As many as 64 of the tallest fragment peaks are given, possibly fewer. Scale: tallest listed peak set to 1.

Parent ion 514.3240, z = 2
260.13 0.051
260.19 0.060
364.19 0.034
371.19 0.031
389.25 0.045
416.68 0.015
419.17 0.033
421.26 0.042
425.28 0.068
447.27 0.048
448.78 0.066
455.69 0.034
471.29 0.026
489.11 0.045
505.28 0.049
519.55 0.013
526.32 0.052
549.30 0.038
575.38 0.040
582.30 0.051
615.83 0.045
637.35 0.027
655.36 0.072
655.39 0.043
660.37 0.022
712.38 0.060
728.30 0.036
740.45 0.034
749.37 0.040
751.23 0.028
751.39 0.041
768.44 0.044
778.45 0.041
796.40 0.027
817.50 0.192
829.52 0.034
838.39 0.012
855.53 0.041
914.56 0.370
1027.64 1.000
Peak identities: y2 at 260.19 | y3 at 389.25 | y6 at 817.50 | y7 at 914.56 | b3 at 425.28 | b4 at 526.32 | b6 at 768.44 | y7-H2O²⁺ at 448.78 | precursor at 1027.64 | int PK[hydroxyisobutyryl]TIE at 655.36
Rank 1: IPK[hydroxyisobutyryl]TIEIK [0.90]
Modifications: hydroxyisobutyrylation on K3
Calculated monoisotopic mass: 1026.6325 Da
Mass error: +0.9 ppm
Backbone bonds with an ion: 6 of 7
Protein: Septin-9 (Septin9, Q80UG5)
Measured neutral mass: 1026.633 Da
Order not fixed by the main ion series: I7-K8

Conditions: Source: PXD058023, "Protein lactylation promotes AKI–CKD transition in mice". Taxonomy: Mus musculus. Recorded for this sample: material: kidney. Digested with trypsin. MS/MS acquired on timsTOF Pro. Note that fragments of known charge are reported as if singly charged.